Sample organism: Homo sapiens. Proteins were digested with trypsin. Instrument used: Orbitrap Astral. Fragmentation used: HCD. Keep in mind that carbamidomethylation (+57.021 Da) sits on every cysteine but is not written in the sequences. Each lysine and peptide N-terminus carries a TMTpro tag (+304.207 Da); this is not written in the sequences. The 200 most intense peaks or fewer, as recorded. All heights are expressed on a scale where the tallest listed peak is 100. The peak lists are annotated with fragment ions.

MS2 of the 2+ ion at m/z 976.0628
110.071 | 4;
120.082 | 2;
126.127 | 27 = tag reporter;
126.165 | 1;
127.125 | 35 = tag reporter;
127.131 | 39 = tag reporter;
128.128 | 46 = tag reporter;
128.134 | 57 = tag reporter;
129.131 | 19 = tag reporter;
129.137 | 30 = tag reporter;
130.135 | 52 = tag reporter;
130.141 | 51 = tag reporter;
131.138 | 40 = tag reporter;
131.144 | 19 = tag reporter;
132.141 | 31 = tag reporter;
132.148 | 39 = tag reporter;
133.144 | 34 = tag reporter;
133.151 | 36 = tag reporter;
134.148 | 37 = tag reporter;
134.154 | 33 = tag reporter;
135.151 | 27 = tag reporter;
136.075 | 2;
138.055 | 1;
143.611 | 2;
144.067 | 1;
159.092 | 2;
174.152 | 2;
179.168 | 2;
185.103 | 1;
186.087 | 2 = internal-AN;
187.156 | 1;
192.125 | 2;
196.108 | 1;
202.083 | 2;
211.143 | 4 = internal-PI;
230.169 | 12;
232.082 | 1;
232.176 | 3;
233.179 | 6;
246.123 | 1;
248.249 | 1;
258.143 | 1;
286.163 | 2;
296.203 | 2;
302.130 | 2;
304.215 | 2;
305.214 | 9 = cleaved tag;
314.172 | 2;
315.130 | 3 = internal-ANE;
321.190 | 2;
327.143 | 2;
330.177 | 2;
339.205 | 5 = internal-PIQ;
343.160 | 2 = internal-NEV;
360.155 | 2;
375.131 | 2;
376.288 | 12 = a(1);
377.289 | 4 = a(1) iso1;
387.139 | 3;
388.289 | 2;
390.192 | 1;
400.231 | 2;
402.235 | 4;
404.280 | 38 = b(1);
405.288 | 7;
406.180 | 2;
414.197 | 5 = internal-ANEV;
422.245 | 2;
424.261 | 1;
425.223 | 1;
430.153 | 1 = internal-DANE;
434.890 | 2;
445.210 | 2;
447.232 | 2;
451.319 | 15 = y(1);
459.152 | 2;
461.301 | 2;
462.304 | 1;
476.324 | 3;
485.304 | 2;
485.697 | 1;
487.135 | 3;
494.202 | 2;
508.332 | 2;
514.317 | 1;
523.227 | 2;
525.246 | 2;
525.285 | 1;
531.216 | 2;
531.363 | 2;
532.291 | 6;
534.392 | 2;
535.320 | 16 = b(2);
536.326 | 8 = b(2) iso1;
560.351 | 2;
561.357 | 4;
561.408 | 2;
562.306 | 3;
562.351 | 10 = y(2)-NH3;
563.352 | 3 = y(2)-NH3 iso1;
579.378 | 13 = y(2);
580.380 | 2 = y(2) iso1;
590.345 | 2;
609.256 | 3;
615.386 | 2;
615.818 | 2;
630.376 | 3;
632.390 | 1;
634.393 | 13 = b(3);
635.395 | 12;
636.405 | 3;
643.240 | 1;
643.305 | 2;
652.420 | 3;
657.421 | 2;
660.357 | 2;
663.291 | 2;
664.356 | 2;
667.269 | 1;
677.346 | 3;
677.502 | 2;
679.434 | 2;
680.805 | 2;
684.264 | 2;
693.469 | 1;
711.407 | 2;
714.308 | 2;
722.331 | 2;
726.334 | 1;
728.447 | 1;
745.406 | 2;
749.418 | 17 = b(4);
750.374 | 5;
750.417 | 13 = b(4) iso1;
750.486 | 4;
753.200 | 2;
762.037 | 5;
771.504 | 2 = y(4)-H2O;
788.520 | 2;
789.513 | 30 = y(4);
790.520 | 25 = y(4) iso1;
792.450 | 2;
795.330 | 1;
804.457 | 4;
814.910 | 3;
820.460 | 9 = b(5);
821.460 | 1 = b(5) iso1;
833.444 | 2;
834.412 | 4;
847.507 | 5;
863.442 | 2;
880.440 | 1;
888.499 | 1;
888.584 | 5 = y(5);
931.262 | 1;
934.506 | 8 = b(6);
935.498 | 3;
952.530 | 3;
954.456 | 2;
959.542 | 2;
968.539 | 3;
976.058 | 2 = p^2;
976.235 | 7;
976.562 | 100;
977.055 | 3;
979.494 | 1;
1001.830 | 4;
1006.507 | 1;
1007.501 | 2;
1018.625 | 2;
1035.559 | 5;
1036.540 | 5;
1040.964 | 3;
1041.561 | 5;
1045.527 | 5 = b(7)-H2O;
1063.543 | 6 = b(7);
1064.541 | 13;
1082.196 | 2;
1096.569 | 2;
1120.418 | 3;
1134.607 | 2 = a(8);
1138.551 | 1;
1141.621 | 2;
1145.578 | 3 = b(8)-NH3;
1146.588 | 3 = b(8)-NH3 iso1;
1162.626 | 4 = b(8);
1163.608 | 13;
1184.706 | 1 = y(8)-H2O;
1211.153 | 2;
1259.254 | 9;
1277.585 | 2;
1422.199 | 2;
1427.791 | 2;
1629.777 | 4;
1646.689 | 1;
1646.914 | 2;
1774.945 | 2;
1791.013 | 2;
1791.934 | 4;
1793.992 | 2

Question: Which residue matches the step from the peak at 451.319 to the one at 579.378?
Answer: Observed difference: 128.059. Matching residue: glutamine (Q). Residue mass: 128.059.

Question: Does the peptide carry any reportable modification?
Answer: No.

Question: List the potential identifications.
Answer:
- VMVDANEVPIQK, 99%

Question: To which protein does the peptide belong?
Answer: Glycine amidinotransferase, mitochondrial (GATM, P50440), residues 370 to 381.